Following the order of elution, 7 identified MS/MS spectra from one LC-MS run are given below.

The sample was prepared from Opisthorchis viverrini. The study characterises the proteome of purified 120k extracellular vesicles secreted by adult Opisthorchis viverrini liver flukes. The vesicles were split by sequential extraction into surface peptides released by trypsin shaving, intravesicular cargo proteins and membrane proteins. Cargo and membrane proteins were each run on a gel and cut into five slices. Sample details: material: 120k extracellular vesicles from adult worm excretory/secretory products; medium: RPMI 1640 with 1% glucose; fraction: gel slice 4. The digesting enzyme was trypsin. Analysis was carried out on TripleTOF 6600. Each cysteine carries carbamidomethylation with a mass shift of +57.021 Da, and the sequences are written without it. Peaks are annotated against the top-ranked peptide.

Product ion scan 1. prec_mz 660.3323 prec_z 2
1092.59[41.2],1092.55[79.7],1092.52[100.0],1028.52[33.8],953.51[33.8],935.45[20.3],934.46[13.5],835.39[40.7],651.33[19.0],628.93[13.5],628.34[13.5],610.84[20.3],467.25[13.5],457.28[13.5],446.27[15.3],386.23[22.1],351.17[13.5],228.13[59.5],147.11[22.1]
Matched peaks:
m/z 147.11: y1
m/z 228.13: b2
m/z 446.27: y4
m/z 467.25: b5-H2O
m/z 651.33: p-H2O++
m/z 835.39: y7
m/z 934.46: y8
m/z 1092.55: y10
Suggested sequence: VQSAVQM[Oxidation]NEAVK
ID confidence: fairly high, 90%
Alternatives: none

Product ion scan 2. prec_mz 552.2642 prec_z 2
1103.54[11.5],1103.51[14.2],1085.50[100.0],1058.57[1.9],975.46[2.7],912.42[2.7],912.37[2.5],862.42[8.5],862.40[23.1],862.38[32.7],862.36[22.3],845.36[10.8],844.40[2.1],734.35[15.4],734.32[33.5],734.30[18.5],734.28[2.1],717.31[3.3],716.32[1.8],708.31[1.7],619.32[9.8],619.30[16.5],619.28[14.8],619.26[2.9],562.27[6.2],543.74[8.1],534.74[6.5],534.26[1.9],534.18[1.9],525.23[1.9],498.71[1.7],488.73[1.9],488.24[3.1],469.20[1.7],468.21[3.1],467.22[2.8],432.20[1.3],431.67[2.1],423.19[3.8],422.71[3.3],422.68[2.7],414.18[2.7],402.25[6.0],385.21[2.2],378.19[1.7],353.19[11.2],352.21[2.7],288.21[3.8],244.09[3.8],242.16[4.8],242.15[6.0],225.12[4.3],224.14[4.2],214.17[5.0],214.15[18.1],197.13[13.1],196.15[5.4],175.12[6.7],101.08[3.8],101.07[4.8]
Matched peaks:
m/z 101.07: a1
m/z 175.12: y1
m/z 214.15: a2
m/z 224.14: b2-H2O
m/z 225.12: b2-NH3
m/z 242.15: b2
m/z 288.21: y2
m/z 353.19: b3-NH3
m/z 402.25: y3
m/z 422.68: y7-H2O++
m/z 467.22: b4-H2O
m/z 468.21: b4-NH3
m/z 488.24: y8++
m/z 525.23: b5-NH3
m/z 543.74: p-NH3++
m/z 562.27: y4
m/z 619.30: y5
m/z 716.32: y6-H2O
m/z 717.31: y6-NH3
m/z 734.32: y6
m/z 845.36: y7-NH3
m/z 862.38: y7
m/z 912.37: b8-NH3
m/z 975.46: y8
Suggested sequence: QIQDGCNIR
ID confidence: high, 99%
Alternatives: none

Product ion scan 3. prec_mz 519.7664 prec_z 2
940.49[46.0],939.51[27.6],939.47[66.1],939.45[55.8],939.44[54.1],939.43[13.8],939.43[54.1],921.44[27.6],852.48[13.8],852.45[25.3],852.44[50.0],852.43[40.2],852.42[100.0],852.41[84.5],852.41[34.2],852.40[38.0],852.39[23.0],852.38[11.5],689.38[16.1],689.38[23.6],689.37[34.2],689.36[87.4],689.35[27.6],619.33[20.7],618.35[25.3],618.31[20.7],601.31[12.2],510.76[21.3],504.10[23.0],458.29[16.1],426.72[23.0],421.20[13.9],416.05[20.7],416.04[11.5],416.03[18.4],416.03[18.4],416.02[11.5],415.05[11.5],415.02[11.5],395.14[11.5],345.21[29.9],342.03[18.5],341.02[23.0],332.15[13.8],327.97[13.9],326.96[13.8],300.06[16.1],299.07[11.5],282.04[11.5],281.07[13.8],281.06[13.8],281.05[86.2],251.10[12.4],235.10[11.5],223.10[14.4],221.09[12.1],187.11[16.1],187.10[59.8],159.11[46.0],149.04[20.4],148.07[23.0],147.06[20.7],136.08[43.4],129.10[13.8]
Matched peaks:
m/z 129.10: y1-H2O
m/z 136.08: Y immonium
m/z 159.11: a2
m/z 187.10: b2
m/z 332.15: b3-H2O
m/z 395.14: internal-YAC
m/z 421.20: b4
m/z 426.72: y7++
m/z 458.29: y4
m/z 510.76: p-H2O++
m/z 601.31: y5-NH3
m/z 689.37: y6
m/z 852.43: y7
m/z 921.44: y8-H2O
m/z 939.47: y8
Suggested sequence: VSYACLPTK
ID confidence: fairly high, 95%
Alternatives: none

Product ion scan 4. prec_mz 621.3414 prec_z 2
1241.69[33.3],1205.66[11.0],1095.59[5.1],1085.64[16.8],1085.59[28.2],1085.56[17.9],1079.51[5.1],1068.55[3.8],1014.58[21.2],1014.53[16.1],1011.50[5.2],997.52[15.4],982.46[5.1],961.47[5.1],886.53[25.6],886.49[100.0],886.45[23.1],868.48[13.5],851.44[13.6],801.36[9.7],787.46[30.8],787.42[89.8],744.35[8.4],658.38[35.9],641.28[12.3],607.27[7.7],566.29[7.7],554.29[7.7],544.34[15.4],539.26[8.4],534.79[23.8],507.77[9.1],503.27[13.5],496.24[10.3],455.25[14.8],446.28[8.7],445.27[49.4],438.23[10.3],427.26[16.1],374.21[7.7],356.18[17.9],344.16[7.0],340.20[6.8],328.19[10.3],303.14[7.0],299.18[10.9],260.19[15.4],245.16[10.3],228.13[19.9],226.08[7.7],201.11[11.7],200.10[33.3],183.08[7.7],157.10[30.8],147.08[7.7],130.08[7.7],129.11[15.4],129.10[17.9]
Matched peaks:
m/z 129.10: a2
m/z 157.10: b2
m/z 200.10: internal-AQ
m/z 228.13: b3
m/z 260.19: y2
m/z 427.26: y4-H2O
m/z 438.23: b5-NH3
m/z 445.27: y4
m/z 455.25: b5
m/z 507.77: y9++
m/z 534.79: y10-NH3++
m/z 544.34: y5
m/z 566.29: b6-H2O
m/z 658.38: y6
m/z 787.42: y7
m/z 851.44: b9-NH3
m/z 868.48: y8-H2O
m/z 886.49: y8
m/z 997.52: y9-NH3
m/z 1068.55: y10-NH3
m/z 1085.59: y10
m/z 1095.59: b11
Suggested sequence: GVAQVENVANLK
ID confidence: high, 99%
Alternatives: none

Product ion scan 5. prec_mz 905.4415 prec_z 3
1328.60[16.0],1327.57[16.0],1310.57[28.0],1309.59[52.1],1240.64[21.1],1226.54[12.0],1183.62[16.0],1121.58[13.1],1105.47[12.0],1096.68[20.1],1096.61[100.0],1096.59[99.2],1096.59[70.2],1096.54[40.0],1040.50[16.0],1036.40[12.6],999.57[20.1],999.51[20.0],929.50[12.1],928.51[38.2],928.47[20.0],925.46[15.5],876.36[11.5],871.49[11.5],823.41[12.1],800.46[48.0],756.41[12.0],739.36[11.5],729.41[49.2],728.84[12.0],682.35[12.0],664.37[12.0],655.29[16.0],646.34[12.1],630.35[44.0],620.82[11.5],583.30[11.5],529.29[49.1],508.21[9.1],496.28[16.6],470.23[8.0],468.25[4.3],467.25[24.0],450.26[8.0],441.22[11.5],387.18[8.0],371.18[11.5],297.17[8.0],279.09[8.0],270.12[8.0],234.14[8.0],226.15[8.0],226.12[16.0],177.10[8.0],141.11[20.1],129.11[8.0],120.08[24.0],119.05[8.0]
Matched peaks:
m/z 120.08: F immonium
m/z 226.12: internal-PAG
m/z 387.18: internal-TPTS
m/z 496.28: b5
m/z 529.29: y5
m/z 583.30: b6
m/z 620.82: y14++
m/z 630.35: y6
m/z 664.37: b7-H2O
m/z 729.41: y7
m/z 800.46: y8
m/z 871.49: y9
m/z 925.46: b9
m/z 928.51: y10
m/z 999.57: y11
m/z 1040.50: b10
m/z 1096.59: y12
m/z 1183.62: y13
m/z 1226.54: b12
m/z 1240.64: y14
m/z 1309.59: b13-H2O
m/z 1310.57: b13-NH3
Suggested sequence: LDGPLSVNEDEGTFGSPAGAAVTPTSPK
ID confidence: high, 99%
Alternatives: none

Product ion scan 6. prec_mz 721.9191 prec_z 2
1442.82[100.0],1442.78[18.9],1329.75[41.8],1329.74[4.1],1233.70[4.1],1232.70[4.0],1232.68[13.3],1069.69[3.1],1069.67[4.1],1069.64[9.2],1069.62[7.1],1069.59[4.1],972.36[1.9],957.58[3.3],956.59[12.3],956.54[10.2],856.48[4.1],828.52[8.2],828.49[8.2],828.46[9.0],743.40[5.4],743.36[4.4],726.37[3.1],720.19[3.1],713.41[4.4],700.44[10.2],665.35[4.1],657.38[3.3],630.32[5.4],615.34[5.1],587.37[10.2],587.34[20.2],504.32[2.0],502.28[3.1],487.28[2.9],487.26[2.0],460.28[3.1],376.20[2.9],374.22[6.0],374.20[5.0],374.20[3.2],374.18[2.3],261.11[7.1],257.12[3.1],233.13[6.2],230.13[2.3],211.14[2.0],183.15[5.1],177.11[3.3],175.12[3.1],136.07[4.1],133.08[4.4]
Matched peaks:
m/z 136.07: Y immonium
m/z 175.12: y1
m/z 183.15: a2
m/z 211.14: b2
m/z 374.20: b3
m/z 487.28: b4
m/z 587.34: y5
m/z 615.34: b5
m/z 700.44: y6
m/z 713.41: p-NH3++
m/z 726.37: b6-NH3
m/z 743.40: b6
m/z 828.49: y7
m/z 856.48: b7
m/z 956.54: y8
m/z 1069.64: y9
m/z 1232.70: y10
m/z 1233.70: y10 13C
m/z 1329.75: y11
m/z 1442.82: p
Suggested sequence: IPYLQQLPTTLR
ID confidence: high, 99%
Alternatives: none

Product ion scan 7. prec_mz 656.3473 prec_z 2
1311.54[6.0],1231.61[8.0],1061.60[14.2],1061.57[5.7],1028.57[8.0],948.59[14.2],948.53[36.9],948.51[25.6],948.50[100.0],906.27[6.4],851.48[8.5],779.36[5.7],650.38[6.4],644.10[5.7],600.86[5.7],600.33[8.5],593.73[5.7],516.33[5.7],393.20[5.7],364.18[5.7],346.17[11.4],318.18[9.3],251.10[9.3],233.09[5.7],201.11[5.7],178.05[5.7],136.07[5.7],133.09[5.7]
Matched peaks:
m/z 233.09: b2-H2O
m/z 251.10: b2
m/z 346.17: b3-H2O
m/z 851.48: y7
m/z 948.51: y8
m/z 1061.60: y9
Suggested sequence: YSIPYSELLAR
ID confidence: fairly high, 90%
Alternatives: none